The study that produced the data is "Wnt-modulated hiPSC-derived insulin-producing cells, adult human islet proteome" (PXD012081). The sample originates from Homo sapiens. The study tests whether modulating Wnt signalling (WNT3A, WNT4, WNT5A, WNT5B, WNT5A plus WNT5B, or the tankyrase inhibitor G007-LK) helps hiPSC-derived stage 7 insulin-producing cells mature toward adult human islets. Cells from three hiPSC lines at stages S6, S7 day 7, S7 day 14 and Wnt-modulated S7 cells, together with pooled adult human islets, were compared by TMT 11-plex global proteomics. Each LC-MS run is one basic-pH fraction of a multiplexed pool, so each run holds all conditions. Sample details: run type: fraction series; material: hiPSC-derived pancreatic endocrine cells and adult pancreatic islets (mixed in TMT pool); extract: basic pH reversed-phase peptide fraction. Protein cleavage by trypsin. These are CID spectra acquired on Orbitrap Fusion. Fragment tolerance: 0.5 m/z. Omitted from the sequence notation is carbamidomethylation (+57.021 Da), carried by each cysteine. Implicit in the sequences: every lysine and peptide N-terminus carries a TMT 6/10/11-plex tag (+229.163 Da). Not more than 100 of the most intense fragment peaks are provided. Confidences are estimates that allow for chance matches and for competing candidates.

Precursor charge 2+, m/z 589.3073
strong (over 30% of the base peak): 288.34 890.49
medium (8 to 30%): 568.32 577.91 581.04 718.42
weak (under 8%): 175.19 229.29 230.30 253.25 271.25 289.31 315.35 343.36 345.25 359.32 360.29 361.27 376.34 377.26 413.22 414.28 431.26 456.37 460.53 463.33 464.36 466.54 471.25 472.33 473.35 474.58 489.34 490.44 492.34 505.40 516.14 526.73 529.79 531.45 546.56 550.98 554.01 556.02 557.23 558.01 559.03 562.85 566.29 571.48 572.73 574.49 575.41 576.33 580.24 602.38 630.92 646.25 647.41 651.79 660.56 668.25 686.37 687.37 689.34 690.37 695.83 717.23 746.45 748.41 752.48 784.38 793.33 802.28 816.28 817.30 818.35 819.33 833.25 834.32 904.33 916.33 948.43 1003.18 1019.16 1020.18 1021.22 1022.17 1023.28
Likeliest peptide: DFPEGDIR - 0.80
Neutral mass: 1176.600 Da
Annotated peaks:
y1: 175.19
y2-17: 271.25
y2: 288.34
b1: 345.25
b2: 492.34
y6: 686.37
y6 M+1: 687.37
b4: 718.42
b6: 890.49